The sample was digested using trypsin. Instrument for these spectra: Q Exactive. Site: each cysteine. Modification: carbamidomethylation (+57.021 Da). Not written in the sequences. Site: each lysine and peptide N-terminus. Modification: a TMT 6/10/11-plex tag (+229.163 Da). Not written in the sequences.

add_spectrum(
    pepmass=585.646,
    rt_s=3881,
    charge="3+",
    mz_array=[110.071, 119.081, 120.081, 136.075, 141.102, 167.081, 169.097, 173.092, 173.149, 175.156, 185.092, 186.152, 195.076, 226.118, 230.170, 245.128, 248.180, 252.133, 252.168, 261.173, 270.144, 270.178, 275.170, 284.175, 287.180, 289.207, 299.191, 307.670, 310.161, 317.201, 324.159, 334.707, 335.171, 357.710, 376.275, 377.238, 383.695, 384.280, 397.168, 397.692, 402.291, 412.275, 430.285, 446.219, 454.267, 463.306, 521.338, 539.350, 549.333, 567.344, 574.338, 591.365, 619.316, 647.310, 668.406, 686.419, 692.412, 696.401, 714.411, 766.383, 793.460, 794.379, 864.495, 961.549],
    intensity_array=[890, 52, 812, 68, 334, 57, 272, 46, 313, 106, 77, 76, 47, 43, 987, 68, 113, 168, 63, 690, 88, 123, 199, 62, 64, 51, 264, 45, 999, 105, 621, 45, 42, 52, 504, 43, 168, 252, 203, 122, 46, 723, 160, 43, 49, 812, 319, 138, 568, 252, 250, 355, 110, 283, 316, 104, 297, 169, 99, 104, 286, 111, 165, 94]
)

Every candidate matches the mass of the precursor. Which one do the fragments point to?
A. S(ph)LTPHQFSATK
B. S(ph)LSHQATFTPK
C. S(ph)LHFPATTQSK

Best fit: C
The matched b and y ions number 2 for A, 2 for B and 13 for C.

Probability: 99%
Ion assignments:
- 230.170: cleaved tag
- 110.071: immonium H
- 120.081: immonium F
- 463.306: y2
- 412.275: b2-H3PO4
- 324.159: b3++
- 549.333: b3-H3PO4
- 376.275: y1
- 591.365: y3
- 141.102: int PA-CO
- 692.412: y4
- 793.460: y5
- 647.310: b3
- 169.097: int PA
- 574.338: y3-NH3
- 397.168: b1
- 275.170: b3-H3PO4++
- 696.401: b4-H3PO4
- 252.133: int PAT-H2O
- 864.495: y6
- 397.692: b4++
- 794.379: b4
- 619.316: a3
- 766.383: a4
- 961.549: y7
- 270.144: int PAT
- 245.128: int FP
- 287.180: y3-H2O++
- 173.092: int AT
- 446.219: b5++